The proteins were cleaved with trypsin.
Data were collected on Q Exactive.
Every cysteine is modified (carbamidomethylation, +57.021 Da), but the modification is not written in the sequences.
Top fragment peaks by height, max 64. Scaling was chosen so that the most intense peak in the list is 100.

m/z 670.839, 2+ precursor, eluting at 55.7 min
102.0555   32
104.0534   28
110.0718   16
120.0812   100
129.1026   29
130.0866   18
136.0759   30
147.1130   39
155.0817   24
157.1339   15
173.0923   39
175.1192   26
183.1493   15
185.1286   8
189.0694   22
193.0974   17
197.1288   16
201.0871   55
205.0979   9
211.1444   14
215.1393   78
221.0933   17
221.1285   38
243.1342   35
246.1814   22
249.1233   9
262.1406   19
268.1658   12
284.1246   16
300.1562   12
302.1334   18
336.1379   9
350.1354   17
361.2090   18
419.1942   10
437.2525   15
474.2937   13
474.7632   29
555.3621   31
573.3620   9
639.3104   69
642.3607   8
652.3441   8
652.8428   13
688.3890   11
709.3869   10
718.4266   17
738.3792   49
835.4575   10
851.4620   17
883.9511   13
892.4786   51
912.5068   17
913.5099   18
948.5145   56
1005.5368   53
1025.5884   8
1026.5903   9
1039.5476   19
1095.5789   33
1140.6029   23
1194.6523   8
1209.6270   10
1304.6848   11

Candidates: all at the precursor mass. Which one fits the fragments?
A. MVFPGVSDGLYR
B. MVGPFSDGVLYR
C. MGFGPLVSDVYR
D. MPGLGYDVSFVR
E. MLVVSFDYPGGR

Selected: C, MGFGPLVSDVYR.

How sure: 99%
Peaks accounted for: y1 at 175.1192; y3 at 437.2525; y5 at 639.3104; y6 at 738.3792; y7 at 851.4620; y8 at 948.5145; y8^2 at 474.7632; y9 at 1005.5368; y11 at 1209.6270; b2 at 189.0694; b3 at 336.1379; GPL internal at 268.1658; imm M at 104.0534; imm F at 120.0812; imm Y at 136.0759
Probably co-isolated: AETFGFDVIVDK [z=2] - y1 at 147.1130; b2 at 201.0871; y2 at 262.1406; b3 at 302.1334; y3 at 361.2090; y4 at 474.2937; y5 at 573.3620; y6 at 688.3890; y7 at 835.4575; y8 at 892.4786; y9 at 1039.5476; y10 at 1140.6029